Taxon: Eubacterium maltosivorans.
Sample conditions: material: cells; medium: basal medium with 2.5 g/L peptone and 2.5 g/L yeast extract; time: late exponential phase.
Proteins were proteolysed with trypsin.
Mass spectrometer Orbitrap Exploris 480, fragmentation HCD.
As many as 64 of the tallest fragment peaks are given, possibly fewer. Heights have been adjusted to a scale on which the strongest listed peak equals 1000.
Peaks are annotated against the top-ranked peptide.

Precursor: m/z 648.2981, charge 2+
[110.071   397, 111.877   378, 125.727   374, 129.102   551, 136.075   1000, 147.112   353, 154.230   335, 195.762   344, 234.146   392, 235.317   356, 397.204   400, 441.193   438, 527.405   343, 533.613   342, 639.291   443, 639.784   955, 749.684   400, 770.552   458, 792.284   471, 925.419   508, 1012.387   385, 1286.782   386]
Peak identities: 147.112 y1, 234.146 y2, 397.204 y3, 925.419 y7, 129.102 y1-H2O, 441.193 b7-H2O++, 639.291 precursor-H2O++, 639.784 precursor-NH3++, 110.071 imm H, 136.075 imm Y
Shortlist: {"QEIHFEDYSK": "90%"}
Modified residues: none; Monoisotopic mass: 1294.5830 Da; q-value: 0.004; Protein: Glutamine synthetase type III (CPZ25_011230, A0A4P9C8H7); Order not fixed by the main ion series: Q1-I3, H4-D7